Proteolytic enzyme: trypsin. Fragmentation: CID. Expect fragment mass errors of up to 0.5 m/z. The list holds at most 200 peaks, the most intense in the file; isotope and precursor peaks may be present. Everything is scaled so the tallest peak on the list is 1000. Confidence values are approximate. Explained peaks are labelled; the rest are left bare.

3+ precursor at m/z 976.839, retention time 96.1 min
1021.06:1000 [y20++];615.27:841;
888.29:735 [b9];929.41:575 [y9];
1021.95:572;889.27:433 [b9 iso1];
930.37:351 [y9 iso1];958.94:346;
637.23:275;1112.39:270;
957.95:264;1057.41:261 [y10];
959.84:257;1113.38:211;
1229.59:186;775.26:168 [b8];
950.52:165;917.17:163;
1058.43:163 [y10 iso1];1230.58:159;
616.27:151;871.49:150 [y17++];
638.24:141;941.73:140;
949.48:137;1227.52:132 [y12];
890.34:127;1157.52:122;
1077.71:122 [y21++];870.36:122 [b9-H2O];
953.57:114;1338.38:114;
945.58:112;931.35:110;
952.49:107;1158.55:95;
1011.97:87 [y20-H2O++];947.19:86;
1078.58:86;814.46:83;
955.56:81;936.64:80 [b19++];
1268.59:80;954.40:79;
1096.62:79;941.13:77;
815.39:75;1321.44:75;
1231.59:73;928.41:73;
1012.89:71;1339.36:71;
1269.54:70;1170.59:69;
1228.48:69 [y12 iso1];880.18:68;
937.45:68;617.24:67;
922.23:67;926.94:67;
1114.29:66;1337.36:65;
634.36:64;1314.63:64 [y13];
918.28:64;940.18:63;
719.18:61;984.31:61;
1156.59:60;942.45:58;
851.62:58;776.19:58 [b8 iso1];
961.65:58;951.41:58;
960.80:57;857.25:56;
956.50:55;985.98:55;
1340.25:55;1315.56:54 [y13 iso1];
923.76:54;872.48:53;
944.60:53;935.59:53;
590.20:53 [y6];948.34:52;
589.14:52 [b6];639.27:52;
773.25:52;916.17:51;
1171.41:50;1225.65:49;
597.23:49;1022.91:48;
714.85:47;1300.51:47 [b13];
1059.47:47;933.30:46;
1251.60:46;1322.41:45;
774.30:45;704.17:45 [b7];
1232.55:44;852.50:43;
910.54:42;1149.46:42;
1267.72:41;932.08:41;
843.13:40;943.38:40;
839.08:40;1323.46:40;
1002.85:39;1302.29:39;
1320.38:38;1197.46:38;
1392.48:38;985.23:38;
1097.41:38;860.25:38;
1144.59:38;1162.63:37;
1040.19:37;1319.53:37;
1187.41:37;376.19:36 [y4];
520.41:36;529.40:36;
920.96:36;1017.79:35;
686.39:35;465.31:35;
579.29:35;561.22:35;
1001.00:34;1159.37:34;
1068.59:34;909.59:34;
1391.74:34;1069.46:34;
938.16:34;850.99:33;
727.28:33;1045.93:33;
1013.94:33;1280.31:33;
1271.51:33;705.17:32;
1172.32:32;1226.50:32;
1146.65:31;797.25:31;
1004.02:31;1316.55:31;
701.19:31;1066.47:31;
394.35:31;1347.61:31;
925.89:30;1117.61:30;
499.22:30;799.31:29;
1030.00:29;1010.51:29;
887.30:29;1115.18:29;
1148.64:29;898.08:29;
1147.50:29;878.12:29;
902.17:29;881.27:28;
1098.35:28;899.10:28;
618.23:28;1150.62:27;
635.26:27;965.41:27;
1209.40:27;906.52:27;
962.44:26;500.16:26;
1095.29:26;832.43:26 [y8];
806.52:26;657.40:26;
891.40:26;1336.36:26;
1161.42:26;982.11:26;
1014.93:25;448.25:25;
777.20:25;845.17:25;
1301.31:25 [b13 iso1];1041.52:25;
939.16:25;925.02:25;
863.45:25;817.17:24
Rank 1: AFADALDAIPMALAENSGLQPIETLSAAK
Conf.: 0.99
Modified residues: none | Backbone bonds with an ion: 13 of 28 | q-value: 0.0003 | Neutral mass: 2927.495 Da